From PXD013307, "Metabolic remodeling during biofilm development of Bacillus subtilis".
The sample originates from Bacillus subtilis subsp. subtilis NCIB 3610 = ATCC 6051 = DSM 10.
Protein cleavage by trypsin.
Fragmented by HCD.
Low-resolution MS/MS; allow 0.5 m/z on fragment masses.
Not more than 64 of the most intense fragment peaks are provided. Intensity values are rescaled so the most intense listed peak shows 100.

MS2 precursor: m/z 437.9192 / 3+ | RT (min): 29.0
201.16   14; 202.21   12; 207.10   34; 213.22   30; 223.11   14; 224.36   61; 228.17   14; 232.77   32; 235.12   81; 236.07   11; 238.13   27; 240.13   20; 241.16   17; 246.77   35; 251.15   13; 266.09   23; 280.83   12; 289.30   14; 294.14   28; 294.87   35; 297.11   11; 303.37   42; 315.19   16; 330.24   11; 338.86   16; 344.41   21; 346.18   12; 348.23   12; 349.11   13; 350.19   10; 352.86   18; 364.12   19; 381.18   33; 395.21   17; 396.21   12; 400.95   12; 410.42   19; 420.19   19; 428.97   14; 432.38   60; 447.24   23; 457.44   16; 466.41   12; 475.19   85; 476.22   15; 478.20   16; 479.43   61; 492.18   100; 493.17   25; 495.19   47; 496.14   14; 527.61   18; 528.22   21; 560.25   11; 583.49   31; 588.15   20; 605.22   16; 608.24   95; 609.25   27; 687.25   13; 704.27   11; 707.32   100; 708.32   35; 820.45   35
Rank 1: KEPHIVINSFK
Posterior probability: 99%
Calculated monoisotopic mass: 1310.7347 Da
Precursor error: +0.8 ppm
Share of listed intensity explained: 52%
Bonds covered: 9 of 10
Protein: Uncharacterized MFS-type transporter YxiO (yxiO, P42306)
Protein's organism: Bacillus subtilis
Neutral mass: 1310.736 Da
Marked peaks: 246.77 b4(2+), 294.14 y2, 303.37 b5(2+), 352.86 b6(2+), 364.12 y3-NH3, 381.18 y3, 466.41 b8(2+), 475.19 b4-NH3, 476.22 b4-NH3 isotope, 478.20 y4-NH3, 479.43 y8(2+), 492.18 b4, 493.17 b4 isotope, 495.19 y4, 496.14 y4 isotope, 528.22 y9(2+), 583.49 b10(2+), 605.22 b5, 608.24 y5, 609.25 y5 isotope, 704.27 b6, 707.32 y6, 708.32 y6 isotope, 820.45 y7